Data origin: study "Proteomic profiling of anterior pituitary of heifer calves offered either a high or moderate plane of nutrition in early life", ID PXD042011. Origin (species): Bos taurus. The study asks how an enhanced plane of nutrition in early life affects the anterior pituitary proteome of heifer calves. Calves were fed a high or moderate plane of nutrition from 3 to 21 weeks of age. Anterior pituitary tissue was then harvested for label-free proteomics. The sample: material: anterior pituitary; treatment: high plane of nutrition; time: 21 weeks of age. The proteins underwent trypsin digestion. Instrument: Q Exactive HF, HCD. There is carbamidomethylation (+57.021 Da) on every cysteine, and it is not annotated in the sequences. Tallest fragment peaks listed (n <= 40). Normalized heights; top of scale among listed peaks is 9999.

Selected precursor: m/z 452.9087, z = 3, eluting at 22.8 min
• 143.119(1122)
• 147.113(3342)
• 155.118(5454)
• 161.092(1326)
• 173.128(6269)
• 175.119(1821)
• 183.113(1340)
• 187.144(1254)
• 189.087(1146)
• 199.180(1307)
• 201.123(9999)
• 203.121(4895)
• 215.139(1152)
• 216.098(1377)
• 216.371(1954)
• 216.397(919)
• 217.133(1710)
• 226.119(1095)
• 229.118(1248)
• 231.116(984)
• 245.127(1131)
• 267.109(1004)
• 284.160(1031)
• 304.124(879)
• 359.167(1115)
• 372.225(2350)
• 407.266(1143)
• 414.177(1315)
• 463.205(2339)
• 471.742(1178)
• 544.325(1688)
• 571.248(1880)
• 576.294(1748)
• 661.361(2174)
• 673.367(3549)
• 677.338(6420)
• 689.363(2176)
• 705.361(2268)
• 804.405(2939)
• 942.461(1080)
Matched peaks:
| m/z | ion |
|---|---|
| 147.113 | y1 |
| 372.225 | y3 |
| 161.092 | a2 |
| 189.087 | b2 |
| 942.461 | y8 |
| 284.160 | b3-H2O |
Best candidate: TSLIPDSRDPQK (confidence 0.90)
Modified residues: none
Formula: C57H97N17O21
Error: -0.2 ppm
Share of listed intensity explained: 12%
Backbone bonds with an ion: 4 of 11
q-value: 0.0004
From protein: ArfGAP with FG repeats 2 (AGFG2, A0A3Q1M883)
Protein positions: 116-127
Species: Bos taurus
Residues the ladder does not order: T1-S2, P5-D9, P10-Q11